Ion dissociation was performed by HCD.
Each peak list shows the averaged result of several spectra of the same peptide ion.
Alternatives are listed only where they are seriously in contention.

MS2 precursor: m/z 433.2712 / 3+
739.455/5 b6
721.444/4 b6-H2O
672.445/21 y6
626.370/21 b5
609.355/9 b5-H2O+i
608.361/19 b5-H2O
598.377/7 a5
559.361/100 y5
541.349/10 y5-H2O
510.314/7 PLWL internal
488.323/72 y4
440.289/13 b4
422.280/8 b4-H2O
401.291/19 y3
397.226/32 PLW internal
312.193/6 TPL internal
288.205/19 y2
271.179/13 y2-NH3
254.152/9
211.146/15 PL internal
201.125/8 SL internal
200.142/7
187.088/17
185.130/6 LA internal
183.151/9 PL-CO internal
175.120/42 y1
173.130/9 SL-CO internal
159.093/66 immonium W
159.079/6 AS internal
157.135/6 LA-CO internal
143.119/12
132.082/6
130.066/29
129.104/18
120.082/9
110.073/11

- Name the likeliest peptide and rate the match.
  KTPLWLASLIR - very strong

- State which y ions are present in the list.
  y1, y2, y3, y4, y5 and y6.

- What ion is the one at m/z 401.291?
  The peak at m/z 401.291 comes from y3, that is, the last 3 residues (LIR), charge 1+.

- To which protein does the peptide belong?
  2,7-anhydro-N-acetylneuraminate hydratase (nanY, P39353), residues 302 to 312.